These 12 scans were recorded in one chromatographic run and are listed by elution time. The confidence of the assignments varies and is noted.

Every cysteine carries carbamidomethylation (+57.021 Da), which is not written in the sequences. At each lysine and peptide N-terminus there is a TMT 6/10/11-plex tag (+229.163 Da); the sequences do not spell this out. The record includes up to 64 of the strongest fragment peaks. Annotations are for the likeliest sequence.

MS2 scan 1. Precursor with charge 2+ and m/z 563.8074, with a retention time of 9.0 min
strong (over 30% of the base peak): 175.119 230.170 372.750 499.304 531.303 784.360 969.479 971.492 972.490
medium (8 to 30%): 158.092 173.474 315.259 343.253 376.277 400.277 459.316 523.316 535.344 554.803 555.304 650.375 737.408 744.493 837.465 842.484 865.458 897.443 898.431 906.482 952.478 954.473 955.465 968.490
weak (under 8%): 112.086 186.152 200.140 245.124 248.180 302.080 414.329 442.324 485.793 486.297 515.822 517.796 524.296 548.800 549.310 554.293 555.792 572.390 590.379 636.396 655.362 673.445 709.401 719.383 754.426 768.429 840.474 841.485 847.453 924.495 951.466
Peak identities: y1+ at 175.119 | y7+ at 784.360 | b1+ at 343.253 | b2+ at 400.277 | b4+ at 650.375 | b5+ at 737.408 | b6+ at 865.458 | b7+ at 952.478 | y1-NH3+ at 158.092 | y2-NH3+ at 245.124 | b5-H2O+ at 719.383 | b6-H2O+ at 847.453 | a1+ at 315.259 | a3+ at 535.344 | a6+ at 837.465 | a7+ at 924.495 | p-H2O++ at 554.803 | p-NH3++ at 555.304 | Imm-R-NH3 at 112.086 | tag ion at 230.170
Top hit: LGYSSQSR - likely, 80%

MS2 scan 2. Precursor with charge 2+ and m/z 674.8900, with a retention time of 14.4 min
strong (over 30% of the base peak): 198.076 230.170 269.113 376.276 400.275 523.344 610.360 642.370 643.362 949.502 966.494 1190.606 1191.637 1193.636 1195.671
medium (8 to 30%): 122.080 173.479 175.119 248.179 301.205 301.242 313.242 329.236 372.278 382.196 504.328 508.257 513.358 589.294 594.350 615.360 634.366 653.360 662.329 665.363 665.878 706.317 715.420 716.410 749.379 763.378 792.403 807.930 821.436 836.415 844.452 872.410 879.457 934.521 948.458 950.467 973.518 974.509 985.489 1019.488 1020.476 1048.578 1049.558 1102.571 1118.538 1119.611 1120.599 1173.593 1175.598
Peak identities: y1+ at 376.276 | y3+ at 634.366 | y4+ at 749.379 | y5+ at 836.415 | y6+ at 949.502 | y7+ at 1048.578 | b1+ at 301.205 | b2+ at 400.275 | b3+ at 513.358 | b5+ at 715.420 | b6+ at 844.452 | b7+ at 973.518 | a2+ at 372.278 | p-H2O++ at 665.878 | tag ion at 230.170
Top hit: AVLSDEEK - probable, 95%
Elemental formula: C53[13C]8H103N11[15N]2O20
Mass error: +0.2 ppm
Matched intensity: 29%
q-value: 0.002
Protein: Protein kinase domain-containing protein (CHLRE_17g712600v5, A0A2K3CPN7)
Residues: 63-70
Organism: Chlamydomonas reinhardtii

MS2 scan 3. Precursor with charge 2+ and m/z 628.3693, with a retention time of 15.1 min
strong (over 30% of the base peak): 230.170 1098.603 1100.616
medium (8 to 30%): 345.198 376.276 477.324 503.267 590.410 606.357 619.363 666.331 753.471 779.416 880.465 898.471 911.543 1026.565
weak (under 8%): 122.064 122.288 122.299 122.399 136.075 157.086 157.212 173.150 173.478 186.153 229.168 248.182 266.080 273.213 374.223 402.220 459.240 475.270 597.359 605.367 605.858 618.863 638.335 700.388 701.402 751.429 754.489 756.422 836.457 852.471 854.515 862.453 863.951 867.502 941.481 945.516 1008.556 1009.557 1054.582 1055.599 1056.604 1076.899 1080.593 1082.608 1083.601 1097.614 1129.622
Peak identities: y1+ at 376.276 | y2+ at 477.324 | y3+ at 590.410 | y4+ at 753.471 | y5+ at 854.515 | y6+ at 911.543 | b1+ at 345.198 | b2+ at 402.220 | b3+ at 503.267 | b4+ at 666.331 | b5+ at 779.416 | b6+ at 880.465 | b6-H2O+ at 862.453 | a2+ at 374.223 | a3+ at 475.270 | a4+ at 638.335 | a6+ at 852.471 | p-H2O++ at 619.363 | Imm-Y at 136.075 | tag ion at 230.170
Top hit: DGTYLTK - probable, 95%
Elemental formula: C51[13C]8H96N10[15N]2O17
Mass error: +1.2 ppm
Matched intensity: 44%
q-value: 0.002
Protein: Intraflagellar transport protein 122 homolog (IFT122, H9CTG6)
Residues: 251-257
Organism: Chlamydomonas reinhardtii

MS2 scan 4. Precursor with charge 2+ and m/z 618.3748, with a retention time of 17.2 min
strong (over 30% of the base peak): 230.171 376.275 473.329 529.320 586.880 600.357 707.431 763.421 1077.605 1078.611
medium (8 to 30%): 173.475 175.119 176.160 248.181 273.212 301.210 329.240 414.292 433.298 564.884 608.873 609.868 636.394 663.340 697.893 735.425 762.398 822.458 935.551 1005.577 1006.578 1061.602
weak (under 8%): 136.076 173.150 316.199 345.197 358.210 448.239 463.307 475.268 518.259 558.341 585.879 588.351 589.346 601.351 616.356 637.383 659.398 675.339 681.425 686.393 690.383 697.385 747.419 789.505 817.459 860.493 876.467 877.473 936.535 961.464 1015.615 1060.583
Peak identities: y1+ at 376.275 | y2+ at 473.329 | y3+ at 636.394 | y4+ at 707.431 | y5+ at 822.458 | y6+ at 935.551 | b1+ at 301.210 | b2+ at 414.292 | b3+ at 529.320 | b4+ at 600.357 | b5+ at 763.421 | a1+ at 273.212 | a5+ at 735.425 | p-NH3++ at 609.868 | Imm-Y at 136.076 | tag ion at 230.171
Top hit: ALDAYPK - probable, 95%
Elemental formula: C52[13C]8H96N10[15N]2O15
Mass error: +1.9 ppm
Matched intensity: 49%
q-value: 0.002
Protein: Endoplasmic reticulum-Golgi intermediate compartment protein 3 (CHLRE_13g579850v5, A0A2K3D097)
Residues: 12-18
Organism: Chlamydomonas reinhardtii

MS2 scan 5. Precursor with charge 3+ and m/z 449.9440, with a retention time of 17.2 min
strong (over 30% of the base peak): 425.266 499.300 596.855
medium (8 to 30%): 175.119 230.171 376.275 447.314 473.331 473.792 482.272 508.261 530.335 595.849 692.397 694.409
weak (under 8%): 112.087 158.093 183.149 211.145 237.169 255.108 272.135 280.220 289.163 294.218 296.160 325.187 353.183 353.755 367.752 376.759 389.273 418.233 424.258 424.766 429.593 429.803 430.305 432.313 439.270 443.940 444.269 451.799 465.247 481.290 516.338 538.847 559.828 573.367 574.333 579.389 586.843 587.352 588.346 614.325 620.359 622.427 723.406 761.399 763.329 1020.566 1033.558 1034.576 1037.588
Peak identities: y1+ at 175.119 | y2+ at 289.163 | y4+ at 499.300 | y5+ at 614.325 | y6+ at 761.399 | b1++ at 294.218 | b2++ at 367.752 | b3++ at 425.266 | b4++ at 473.792 | b5++ at 530.335 | b6++ at 587.352 | y1-NH3+ at 158.093 | y2-NH3+ at 272.135 | y4-H2O+ at 481.290 | y4-NH3+ at 482.272 | p-H2O+++ at 443.940 | p-NH3+++ at 444.269 | internal PL-CO at 183.149 | internal PL at 211.145 | internal PLN at 325.187 | Imm-R-NH3 at 112.087 | tag ion at 230.171
Top hit: KFDPLNR - probable, 95%
Elemental formula: C56[13C]8H104N14[15N]2O15
Mass error: +1.9 ppm
Matched intensity: 57%
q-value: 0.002

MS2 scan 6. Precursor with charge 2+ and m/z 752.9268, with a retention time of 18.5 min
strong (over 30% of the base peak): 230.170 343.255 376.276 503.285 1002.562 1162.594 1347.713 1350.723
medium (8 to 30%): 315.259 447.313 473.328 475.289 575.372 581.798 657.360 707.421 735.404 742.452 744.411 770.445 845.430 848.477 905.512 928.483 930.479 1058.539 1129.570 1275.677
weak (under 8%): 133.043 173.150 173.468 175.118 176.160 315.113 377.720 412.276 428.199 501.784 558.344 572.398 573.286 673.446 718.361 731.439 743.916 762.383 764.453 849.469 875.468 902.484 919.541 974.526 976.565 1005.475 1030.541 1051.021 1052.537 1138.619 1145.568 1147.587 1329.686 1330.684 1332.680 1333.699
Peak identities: y1+ at 376.276 | y2+ at 447.313 | y3+ at 575.372 | y4+ at 735.404 | y6+ at 905.512 | y7+ at 1002.562 | y7++ at 501.784 | y8+ at 1162.594 | y8++ at 581.798 | b1+ at 343.255 | b2+ at 503.285 | b4+ at 657.360 | b5+ at 770.445 | b6+ at 930.479 | b7+ at 1058.539 | b8+ at 1129.570 | y3-NH3+ at 558.344 | y8-NH3+ at 1145.568 | y8-NH3++ at 573.286 | a1+ at 315.259 | a2+ at 475.289 | a5+ at 742.452 | a6+ at 902.484 | a7+ at 1030.541 | p-H2O++ at 743.916 | p-NH3++ at 744.411 | internal CPG at 315.113 | internal CPGL at 428.199 | Imm-C(cam) at 133.043 | tag ion at 230.170
Top hit: LCPGLCQAK - probable, 95%
Elemental formula: C59[13C]8H115N15[15N]2O17S2
Mass error: +5.5 ppm
Matched intensity: 64%
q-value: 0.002
Protein: Golgi apparatus protein 1 (CHLRE_12g512000v5, A0A2K3D2H8)
Residues: 695-703
Organism: Chlamydomonas reinhardtii

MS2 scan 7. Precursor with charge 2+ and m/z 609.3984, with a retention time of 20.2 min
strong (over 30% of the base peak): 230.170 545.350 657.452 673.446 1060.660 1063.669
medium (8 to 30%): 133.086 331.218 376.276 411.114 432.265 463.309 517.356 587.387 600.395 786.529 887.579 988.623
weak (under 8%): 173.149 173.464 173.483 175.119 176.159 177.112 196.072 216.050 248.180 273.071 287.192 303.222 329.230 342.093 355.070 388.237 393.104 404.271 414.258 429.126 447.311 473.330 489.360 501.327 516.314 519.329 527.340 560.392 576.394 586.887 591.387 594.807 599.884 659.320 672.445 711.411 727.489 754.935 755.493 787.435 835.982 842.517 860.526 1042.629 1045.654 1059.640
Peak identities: y1+ at 376.276 | y2+ at 463.309 | y3+ at 576.394 | y4+ at 673.446 | y5+ at 786.529 | y6+ at 887.579 | b1+ at 331.218 | b2+ at 432.265 | b3+ at 545.350 | b5+ at 755.493 | b6+ at 842.517 | b2-H2O+ at 414.258 | b3-H2O+ at 527.340 | a1+ at 303.222 | a2+ at 404.271 | a3+ at 517.356 | a5+ at 727.489 | p-H2O++ at 600.395 | tag ion at 230.170
Top hit: TTLPLSK - probable, 95%
Elemental formula: C50[13C]8H102N10[15N]2O15
Mass error: +2.1 ppm
Matched intensity: 52%
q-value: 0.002

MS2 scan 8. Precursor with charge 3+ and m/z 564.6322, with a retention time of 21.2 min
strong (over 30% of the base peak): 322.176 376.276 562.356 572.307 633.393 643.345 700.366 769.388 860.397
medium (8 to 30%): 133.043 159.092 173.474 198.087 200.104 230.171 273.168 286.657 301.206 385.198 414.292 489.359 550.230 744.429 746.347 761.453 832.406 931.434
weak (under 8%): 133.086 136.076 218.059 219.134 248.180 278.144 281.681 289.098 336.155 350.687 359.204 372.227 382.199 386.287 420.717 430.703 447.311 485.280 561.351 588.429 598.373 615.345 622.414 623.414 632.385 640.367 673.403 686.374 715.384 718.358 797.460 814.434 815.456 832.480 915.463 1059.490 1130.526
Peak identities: nothing assigned
Top hit: unassigned

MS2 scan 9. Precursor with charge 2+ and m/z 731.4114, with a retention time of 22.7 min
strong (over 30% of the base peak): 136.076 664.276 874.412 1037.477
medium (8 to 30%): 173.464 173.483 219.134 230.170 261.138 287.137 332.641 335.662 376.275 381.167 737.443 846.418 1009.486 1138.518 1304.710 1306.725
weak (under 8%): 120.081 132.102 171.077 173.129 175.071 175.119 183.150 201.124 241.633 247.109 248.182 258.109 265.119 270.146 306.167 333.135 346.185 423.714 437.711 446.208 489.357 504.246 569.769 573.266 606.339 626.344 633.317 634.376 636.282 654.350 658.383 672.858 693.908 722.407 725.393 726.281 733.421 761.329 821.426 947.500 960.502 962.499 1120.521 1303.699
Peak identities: nothing assigned
Top hit: unknown

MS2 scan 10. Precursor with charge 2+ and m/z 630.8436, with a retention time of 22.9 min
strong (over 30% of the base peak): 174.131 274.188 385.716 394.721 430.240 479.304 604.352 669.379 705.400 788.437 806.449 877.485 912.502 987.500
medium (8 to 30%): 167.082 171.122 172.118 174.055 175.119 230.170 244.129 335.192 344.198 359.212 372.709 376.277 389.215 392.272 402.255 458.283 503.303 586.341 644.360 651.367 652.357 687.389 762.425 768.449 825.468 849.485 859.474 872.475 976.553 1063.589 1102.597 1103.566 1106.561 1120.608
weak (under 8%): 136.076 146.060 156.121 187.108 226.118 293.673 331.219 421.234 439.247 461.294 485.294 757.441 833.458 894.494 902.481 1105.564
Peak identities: y1+ at 175.119 | y2+ at 274.188 | y3+ at 389.215 | y7+ at 902.481 | b1+ at 359.212 | b2+ at 458.283 | b3+ at 644.360 | b4+ at 757.441 | b5+ at 872.475 | b6+ at 987.500 | a1+ at 331.219 | tag ion at 230.170
Top hit: EVWIDDVR - probable, 85%
Elemental formula: C54[13C]4H90N13[15N]O17
Mass error: +1.1 ppm
Matched intensity: 17%
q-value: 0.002
Protein: 5-oxoprolinase (CHLRE_07g325748v5, A0A2K3DJF9)
Residues: 682-689
Organism: Chlamydomonas reinhardtii

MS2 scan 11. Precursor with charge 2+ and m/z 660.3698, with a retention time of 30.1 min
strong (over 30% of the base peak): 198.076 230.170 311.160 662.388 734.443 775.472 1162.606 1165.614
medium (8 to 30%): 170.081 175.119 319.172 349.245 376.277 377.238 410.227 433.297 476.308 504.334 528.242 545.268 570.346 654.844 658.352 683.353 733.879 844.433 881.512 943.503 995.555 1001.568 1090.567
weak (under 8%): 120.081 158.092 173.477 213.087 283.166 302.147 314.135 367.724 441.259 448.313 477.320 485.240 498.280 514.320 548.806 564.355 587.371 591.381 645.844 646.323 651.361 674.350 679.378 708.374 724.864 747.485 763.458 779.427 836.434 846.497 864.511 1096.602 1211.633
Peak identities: y1+ at 175.119 | y3+ at 319.172 | y5+ at 545.268 | y6+ at 658.352 | y7+ at 844.433 | y8+ at 943.503 | b1+ at 377.238 | b2+ at 476.308 | b3+ at 662.388 | b4+ at 775.472 | b6+ at 1001.568 | y1-NH3+ at 158.092 | y3-NH3+ at 302.147 | y5-NH3+ at 528.242 | a1+ at 349.245 | a2+ at 448.313 | p-H2O++ at 651.361 | internal PES at 314.135 | Imm-F at 120.081 | tag ion at 230.170
Top hit: FVWLPESGR - probable, 90%
Elemental formula: C60[13C]4H95N14[15N]O15
Mass error: +1.0 ppm
Matched intensity: 35%
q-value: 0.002
Protein: Fibrocystin-L (CHLRE_10g436800v5, A0A2K3DA82)
Residues: 4097-4105
Organism: Chlamydomonas reinhardtii

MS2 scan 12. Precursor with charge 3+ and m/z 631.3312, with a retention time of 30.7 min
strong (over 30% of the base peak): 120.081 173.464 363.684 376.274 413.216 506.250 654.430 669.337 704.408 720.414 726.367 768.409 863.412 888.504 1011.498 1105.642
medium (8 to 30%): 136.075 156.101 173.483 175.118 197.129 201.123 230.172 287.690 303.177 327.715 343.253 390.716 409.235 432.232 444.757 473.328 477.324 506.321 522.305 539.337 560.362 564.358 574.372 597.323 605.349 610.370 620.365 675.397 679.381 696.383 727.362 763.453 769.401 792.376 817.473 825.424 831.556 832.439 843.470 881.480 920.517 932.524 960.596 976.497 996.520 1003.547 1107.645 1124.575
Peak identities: y1+ at 175.118 | y4+ at 522.305 | y5+ at 669.337 | y6+ at 768.409 | y7+ at 881.480 | y8+ at 996.520 | b3+ at 597.323 | b4+ at 726.367 | b4++ at 363.684 | b5+ at 825.424 | b5++ at 413.216 | b7+ at 1011.498 | b7++ at 506.250 | b8+ at 1124.575 | y6-CH4SO+ at 704.408 | y8-CH4SO+ at 932.524 | Imm-Y at 136.075 | tag ion at 230.172
Top hit: HTEEVADIVM(+15.99)ALYR - probable, 95%
Elemental formula: C80[13C]4H135N20[15N]O26S
Mass error: +0.3 ppm
Matched intensity: 33%
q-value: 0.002
Protein: FAD-binding PCMH-type domain-containing protein (CHLRE_03g177600v5, A0A2K3DXI0)
Residues: 57-70
Organism: Chlamydomonas reinhardtii

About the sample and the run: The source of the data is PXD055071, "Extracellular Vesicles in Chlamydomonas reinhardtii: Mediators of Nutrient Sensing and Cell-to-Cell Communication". Species sampled: Chlamydomonas reinhardtii. The study examines extracellular vesicles released by the green microalga Chlamydomonas reinhardtii at different growth stages and under nitrogen depletion. EV proteomes were compared across logarithmic growth, nitrogen depletion and plateau (stationary) stage cultures, each in triplicate. Recorded for this sample: material: extracellular vesicles from culture medium. Proteolysis: trypsin. Instrument: Orbitrap Fusion; fragmentation: HCD.